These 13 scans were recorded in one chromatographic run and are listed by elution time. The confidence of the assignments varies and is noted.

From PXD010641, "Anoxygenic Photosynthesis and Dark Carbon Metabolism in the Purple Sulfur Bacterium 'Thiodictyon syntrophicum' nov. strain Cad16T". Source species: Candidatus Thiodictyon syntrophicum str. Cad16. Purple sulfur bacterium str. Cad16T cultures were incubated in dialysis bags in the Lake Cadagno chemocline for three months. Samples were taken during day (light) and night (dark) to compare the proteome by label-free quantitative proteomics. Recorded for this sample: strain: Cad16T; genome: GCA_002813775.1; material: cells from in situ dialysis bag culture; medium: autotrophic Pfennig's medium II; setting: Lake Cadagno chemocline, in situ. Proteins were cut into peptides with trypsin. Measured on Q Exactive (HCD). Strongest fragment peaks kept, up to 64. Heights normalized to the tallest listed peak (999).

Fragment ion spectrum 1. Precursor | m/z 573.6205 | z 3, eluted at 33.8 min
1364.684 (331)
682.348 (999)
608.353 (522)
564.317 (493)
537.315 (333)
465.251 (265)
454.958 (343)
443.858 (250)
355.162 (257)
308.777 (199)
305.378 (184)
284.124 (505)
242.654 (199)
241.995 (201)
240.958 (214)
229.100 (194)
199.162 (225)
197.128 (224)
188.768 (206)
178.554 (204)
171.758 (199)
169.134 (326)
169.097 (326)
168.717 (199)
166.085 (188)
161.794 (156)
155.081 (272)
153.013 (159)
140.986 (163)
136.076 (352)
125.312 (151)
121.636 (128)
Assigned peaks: 537.315 y4, 608.353 y5, 682.348 y12^2, 169.097 b2, 355.162 b4, 284.124 internal PGE, 136.076 immonium Y
ID: APGEPVTDDEVAAYRK selected as M+1
P(correct): 0.90
Mods: none
Molecular formula: C74H116N20O27
Monoisotopic mass: 1716.8319 Da

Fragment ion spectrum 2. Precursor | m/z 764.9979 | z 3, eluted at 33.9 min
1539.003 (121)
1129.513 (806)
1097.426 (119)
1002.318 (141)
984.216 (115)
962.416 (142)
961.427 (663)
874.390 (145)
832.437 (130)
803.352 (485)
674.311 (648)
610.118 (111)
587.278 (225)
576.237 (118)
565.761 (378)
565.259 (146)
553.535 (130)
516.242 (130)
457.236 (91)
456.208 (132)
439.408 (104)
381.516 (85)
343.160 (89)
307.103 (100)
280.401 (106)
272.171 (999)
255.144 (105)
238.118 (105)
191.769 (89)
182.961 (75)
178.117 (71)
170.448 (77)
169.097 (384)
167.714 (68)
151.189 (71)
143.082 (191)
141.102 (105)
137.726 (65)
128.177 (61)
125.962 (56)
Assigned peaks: 272.171 y2, 516.242 y4, 587.278 y5, 674.311 y6, 803.352 y7, 874.390 y8, 961.427 y9, 1129.513 y11, 565.259 y11^2, 143.082 b2, 255.144 y2-NH3, 141.102 internal PA-CO, 169.097 internal PA, 456.208 internal PASAE, 565.761 y11^2 13C
ID: AAATDDATDETTPASAESADEPR selected as M+1
P(correct): 0.90
Mods: none
Molecular formula: C90H142N26O44
Monoisotopic mass: 2290.9673 Da

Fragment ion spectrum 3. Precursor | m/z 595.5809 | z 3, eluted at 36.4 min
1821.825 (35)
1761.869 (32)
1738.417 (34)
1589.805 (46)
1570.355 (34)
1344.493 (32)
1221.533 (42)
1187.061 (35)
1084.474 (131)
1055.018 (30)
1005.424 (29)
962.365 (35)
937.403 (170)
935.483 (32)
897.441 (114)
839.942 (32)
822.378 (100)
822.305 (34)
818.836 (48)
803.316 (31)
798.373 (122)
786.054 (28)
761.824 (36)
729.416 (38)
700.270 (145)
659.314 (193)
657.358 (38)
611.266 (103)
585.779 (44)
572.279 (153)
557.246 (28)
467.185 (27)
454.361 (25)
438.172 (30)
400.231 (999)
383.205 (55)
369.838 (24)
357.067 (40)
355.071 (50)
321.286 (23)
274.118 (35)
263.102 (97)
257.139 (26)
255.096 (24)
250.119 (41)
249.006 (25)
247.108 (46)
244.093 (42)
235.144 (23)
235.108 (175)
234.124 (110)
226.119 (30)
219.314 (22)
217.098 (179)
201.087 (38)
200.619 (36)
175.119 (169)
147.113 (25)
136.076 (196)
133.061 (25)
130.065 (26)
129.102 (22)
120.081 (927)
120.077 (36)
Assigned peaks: 175.119 y1, 400.231 y3, 200.619 y3^2, 572.279 y5, 659.314 y6, 822.378 y7, 937.403 y8, 1084.474 y9, 1221.533 y10, 611.266 y10^2, 818.836 y14^2, 263.102 b2, 700.270 b6, 962.365 b8, 383.205 y3-NH3, 235.108 a2, 226.119 internal PQ, 438.172 internal NGEH, 120.081 immonium F, 136.076 immonium Y
ID: FDNGEHFDYSGDPQR selected as M+1
P(correct): 0.99
Mods: none
Molecular formula: C77H102N22O28
Monoisotopic mass: 1782.7234 Da

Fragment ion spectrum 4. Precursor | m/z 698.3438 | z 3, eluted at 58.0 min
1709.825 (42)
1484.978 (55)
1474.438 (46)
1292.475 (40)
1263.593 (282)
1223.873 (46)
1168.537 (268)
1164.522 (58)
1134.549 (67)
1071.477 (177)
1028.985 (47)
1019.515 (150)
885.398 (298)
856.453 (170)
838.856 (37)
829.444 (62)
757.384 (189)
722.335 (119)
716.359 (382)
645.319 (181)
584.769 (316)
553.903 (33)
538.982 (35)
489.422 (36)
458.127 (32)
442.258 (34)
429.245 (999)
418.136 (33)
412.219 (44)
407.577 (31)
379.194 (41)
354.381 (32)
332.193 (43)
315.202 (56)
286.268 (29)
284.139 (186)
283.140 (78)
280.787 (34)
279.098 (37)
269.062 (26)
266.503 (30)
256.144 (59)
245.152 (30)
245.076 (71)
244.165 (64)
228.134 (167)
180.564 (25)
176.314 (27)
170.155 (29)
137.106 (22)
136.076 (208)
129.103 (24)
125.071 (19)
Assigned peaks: 332.193 y3, 429.245 y4, 645.319 y6, 716.359 y7, 829.444 y8, 757.384 b7, 379.194 b7^2, 856.453 b8, 1019.515 b9, 1134.549 b10, 1263.593 b11, 129.103 y1-H2O, 412.219 y4-NH3, 245.076 internal DE, 279.098 internal YD, 283.140 internal PGQ, 136.076 immonium Y
ID: VSADRIDVYDELATDPGQK selected as M+1
P(correct): 0.99
Mods: none
Molecular formula: C89H142N24O34
Monoisotopic mass: 2091.0120 Da

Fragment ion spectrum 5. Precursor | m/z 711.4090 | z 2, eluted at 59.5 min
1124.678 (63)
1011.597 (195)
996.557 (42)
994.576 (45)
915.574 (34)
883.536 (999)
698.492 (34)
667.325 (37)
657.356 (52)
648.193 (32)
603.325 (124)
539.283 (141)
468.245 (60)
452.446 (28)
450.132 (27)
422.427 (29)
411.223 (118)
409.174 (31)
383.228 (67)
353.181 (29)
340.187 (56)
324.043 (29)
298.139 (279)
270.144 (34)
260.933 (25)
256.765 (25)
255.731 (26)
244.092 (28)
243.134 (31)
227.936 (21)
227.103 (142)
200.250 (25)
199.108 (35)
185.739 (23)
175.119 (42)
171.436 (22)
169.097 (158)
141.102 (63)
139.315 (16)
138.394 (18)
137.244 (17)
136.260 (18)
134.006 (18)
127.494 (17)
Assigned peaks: 175.119 y1, 883.536 y8, 1011.597 y9, 1124.678 y10, 169.097 b2, 298.139 b3, 411.223 b4, 539.283 b5, 994.576 y9-NH3, 141.102 a2, 270.144 a3, 383.228 a4, 199.108 internal PE-CO, 227.103 internal PE, 243.134 internal EI, 340.187 internal PEI, 468.245 internal PEIQ
ID: APEIQPLNTAVIR
P(correct): 0.90
Mods: none
Molecular formula: C63H108N18O19
Monoisotopic mass: 1420.8038 Da

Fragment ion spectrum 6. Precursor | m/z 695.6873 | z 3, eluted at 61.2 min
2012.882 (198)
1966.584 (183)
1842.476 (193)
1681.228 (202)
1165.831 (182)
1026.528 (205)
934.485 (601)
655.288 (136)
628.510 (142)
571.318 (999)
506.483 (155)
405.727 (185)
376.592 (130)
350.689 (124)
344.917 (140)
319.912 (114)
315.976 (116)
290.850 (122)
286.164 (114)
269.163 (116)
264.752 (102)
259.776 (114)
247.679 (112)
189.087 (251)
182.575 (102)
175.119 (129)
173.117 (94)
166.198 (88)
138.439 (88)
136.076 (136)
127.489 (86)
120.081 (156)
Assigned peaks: 175.119 y1, 571.318 y5, 286.164 y5^2, 934.485 y18^2, 1026.528 b10, 189.087 a2, 120.081 immonium F
ID: SEPEGGRVTLPAGFDPAEVR selected as M+1
P(correct): 0.60
Lower-ranked matches: other (0.40)

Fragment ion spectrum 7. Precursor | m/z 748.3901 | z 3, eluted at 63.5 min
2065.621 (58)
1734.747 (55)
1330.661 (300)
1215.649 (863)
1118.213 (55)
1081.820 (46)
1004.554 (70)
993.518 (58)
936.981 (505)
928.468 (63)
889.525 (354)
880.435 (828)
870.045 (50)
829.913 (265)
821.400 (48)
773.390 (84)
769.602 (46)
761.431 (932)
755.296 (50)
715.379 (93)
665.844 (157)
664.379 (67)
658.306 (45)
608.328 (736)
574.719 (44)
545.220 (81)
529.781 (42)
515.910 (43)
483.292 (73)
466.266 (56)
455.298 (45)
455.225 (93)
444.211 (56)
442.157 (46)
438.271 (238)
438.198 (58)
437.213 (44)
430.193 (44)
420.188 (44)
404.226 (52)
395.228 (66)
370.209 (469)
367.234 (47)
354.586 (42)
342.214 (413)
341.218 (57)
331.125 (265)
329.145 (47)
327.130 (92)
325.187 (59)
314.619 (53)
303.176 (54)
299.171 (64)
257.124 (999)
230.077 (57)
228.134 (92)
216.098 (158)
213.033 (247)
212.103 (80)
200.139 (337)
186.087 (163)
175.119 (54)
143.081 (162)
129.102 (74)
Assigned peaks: 175.119 y1, 303.176 y3, 404.226 y4, 664.379 y6, 761.431 y7, 889.525 y8, 1004.554 y9, 1215.649 y11, 608.328 y11^2, 665.844 y12^2, 715.379 y13^2, 829.913 y15^2, 880.435 y16^2, 936.981 y17^2, 993.518 y18^2, 143.081 b2, 257.124 b3, 370.209 b4, 483.292 b5, 821.400 y15-NH3^2, 928.468 y17-NH3^2, 466.266 b5-NH3, 342.214 a4, 455.298 a5, 186.087 internal AN, 200.139 internal NL-CO, 212.103 internal PN, 216.098 internal TN, 228.134 internal NL, 230.077 internal ND, 299.171 internal ANL, 327.130 internal DPN, 329.145 internal NDV, 331.125 internal TND, 341.218 internal NLL, 430.193 internal TNDV, 442.157 internal DPND, 444.211 internal LTND, 455.225 internal PNDK
ID: AANLLTNDVDPNDKPFLTGAR selected as M+1
P(correct): 0.99
Mods: none
Molecular formula: C97H156N28O33
Monoisotopic mass: 2241.1390 Da

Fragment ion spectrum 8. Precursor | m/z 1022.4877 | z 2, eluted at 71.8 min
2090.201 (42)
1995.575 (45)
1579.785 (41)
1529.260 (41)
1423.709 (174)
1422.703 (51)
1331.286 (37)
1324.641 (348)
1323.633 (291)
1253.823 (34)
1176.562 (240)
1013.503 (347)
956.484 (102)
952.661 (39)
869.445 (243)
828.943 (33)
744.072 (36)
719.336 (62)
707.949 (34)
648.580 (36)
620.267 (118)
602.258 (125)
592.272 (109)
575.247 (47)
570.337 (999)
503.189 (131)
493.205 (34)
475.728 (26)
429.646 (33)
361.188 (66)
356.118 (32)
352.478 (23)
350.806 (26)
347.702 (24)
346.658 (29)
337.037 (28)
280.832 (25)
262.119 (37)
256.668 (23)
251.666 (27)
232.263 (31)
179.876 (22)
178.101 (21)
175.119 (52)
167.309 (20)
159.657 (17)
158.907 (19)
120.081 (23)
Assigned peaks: 175.119 y1, 570.337 y6, 869.445 y9, 956.484 y10, 1013.503 y11, 1176.562 y12, 1323.633 y13, 1422.703 y14, 620.267 b7, 719.336 b8, 602.258 b7-H2O, 592.272 a7, 262.119 internal GGF, 361.188 internal GGFV, 120.081 immonium F, 1324.641 y13 13C, 1423.709 y14 13C
ID: VSGDGGFVFYGSPSDPAGAVR selected as M+2
P(correct): 0.90
Mods: none
Molecular formula: C91H132N24O30
Monoisotopic mass: 2040.9541 Da

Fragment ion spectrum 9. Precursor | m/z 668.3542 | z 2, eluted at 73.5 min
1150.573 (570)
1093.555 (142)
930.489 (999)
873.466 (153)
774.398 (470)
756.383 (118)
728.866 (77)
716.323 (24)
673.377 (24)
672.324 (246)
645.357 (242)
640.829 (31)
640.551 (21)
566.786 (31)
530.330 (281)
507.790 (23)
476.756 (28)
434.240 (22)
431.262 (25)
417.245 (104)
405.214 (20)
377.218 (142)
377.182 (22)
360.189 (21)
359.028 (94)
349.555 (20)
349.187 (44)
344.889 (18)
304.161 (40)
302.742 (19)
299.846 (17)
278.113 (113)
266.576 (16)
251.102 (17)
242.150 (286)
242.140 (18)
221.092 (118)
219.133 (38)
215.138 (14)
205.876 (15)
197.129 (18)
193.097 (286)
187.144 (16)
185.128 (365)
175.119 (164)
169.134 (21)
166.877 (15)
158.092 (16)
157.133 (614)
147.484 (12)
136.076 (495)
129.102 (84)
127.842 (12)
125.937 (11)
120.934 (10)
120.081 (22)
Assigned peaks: 175.119 y1, 304.161 y2, 417.245 y3, 530.330 y4, 645.357 y5, 774.398 y6, 873.466 y7, 930.489 y8, 1093.555 y9, 1150.573 y10, 185.128 b2, 242.150 b3, 405.214 b4, 158.092 y1-NH3, 756.383 y6-H2O, 566.786 y10-H2O^2, 157.133 a2, 377.218 a4, 193.097 internal GY-CO, 221.092 internal GY, 278.113 internal GYG, 377.182 internal GYGV, 136.076 immonium Y
ID: ALGYGVEDILER selected as M+1
P(correct): 0.99
Mods: none
Molecular formula: C59H95N15O20
Monoisotopic mass: 1333.6878 Da

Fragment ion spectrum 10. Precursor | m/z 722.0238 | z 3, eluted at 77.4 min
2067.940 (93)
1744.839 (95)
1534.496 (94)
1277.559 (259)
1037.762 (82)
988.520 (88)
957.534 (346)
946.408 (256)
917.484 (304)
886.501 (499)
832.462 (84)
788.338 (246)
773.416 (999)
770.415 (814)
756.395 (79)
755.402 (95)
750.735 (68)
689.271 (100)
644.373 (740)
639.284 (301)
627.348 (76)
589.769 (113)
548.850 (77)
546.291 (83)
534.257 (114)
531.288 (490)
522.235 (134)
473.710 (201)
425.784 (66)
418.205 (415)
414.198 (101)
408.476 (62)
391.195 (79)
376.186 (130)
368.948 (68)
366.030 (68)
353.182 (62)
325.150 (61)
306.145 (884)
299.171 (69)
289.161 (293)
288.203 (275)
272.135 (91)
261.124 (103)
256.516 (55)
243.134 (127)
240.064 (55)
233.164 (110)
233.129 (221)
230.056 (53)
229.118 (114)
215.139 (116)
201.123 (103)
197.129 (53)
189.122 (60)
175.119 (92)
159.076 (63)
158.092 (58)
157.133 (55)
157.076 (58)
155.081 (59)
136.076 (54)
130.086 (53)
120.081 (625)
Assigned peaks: 175.119 y1, 289.161 y2, 418.205 y3, 531.288 y4, 644.373 y5, 773.416 y6, 886.501 y7, 957.534 y8, 689.271 b6, 788.338 b7, 946.408 b9, 473.710 b9^2, 522.235 b10^2, 1277.559 b12, 639.284 b12^2, 158.092 y1-NH3, 272.135 y2-NH3, 627.348 y5-NH3, 755.402 y6-H2O, 756.395 y6-NH3, 306.145 a3, 155.081 internal GP, 159.076 internal TG, 201.123 internal VT, 215.139 internal IE-CO, 233.129 internal PY-CO, 243.134 internal IE, 261.124 internal PY, 120.081 immonium F, 136.076 immonium Y
ID: FDAM[+15.9949]HAVTGPYAIEILENR selected as M+1
P(correct): 0.98
Mods: oxidation on M4
Molecular formula: C96H147N25O30S
Monoisotopic mass: 2162.0466 Da

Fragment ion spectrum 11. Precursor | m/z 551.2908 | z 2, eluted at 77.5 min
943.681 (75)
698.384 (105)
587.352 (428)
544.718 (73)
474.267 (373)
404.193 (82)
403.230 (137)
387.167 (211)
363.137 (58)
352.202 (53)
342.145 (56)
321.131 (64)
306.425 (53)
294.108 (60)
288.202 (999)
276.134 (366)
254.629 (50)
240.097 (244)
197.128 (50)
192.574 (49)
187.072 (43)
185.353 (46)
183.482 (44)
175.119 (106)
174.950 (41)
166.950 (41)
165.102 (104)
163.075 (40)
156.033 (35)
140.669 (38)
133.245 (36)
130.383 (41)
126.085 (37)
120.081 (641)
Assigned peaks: 175.119 y1, 288.202 y2, 403.230 y3, 474.267 y4, 587.352 y5, 698.384 y6-H2O, 240.097 b2-NH3, 187.072 internal AD
ID: QQQELADLR selected as M+1
P(correct): 0.99
Mods: none
Molecular formula: C45H77N15O17
Monoisotopic mass: 1099.5622 Da

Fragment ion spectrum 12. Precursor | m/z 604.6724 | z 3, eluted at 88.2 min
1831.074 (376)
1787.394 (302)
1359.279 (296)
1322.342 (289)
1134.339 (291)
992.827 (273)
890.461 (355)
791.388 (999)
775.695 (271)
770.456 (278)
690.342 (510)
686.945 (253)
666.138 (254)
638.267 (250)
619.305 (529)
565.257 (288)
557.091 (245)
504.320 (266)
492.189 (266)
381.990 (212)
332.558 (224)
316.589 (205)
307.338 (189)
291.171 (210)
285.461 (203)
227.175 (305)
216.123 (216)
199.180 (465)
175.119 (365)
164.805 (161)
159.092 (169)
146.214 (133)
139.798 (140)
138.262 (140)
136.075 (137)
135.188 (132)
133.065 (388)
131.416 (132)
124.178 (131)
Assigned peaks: 175.119 y1, 619.305 y5, 690.342 y6, 791.388 y7, 890.461 y8, 227.175 b2, 199.180 a2
ID: LLVDPLGAAAVTATEVDR selected as M+1
P(correct): 0.90
Mods: none
Molecular formula: C79H135N21O27
Monoisotopic mass: 1809.9836 Da

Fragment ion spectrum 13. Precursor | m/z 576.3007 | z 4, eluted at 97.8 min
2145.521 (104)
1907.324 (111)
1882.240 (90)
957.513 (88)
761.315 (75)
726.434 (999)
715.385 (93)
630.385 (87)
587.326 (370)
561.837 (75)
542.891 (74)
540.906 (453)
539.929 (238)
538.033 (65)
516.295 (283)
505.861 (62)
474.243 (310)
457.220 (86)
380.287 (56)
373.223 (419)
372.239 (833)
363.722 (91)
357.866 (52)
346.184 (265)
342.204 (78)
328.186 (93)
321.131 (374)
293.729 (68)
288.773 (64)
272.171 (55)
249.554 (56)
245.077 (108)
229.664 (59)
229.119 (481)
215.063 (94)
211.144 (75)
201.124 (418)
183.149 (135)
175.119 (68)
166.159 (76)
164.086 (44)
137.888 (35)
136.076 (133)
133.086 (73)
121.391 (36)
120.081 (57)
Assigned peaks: 175.119 y1, 272.171 y2, 516.295 y4, 726.434 y6, 363.722 y6^2, 229.119 b2, 342.204 b3, 201.124 a2, 136.076 immonium Y
ID: DLISQNGYEVDEIVPLIMPR selected as M+1
P(correct): 0.80
Lower-ranked matches: DLISQN[+0.9840]GYEVDEIVPLIMPR (0.10)
Deamidation and a 13C precursor both add about 1 Da.